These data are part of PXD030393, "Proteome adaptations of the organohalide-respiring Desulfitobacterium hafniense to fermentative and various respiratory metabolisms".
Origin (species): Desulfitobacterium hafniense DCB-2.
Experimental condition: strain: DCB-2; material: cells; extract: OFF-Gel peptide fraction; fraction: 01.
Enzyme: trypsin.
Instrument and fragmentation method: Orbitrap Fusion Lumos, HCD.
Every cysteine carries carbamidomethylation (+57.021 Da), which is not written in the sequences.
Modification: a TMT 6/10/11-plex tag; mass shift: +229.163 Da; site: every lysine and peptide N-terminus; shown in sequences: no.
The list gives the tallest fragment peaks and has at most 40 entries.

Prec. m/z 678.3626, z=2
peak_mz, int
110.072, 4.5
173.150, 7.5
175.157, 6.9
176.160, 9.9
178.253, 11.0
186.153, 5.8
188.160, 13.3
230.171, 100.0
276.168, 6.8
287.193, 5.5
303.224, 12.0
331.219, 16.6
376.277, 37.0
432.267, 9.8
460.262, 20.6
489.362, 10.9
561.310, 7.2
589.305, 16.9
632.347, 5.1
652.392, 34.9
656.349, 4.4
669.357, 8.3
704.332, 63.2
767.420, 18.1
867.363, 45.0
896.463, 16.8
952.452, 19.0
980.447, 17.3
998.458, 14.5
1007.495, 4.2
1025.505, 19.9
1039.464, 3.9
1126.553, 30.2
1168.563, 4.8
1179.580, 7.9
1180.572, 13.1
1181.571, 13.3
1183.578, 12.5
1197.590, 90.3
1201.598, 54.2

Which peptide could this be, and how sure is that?
#1 TEEDM(+31.99)IK, probability 90%

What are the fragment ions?
intact tag	230.171
a1	303.224
b1	331.219
y1	376.277
a2	432.267
b2	460.262
y2	489.362
a3	561.310
b3	589.305
y3	652.392
precursor-H2O++	669.357
b4	704.332
y4	767.420
b5	867.363
y5	896.463
a6	952.452
b6	980.447
y6-H2O	1007.495
y6	1025.505

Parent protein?
DNA-directed RNA polymerase subunit alpha (rpoA, B8G1Z4), residues 281 to 287.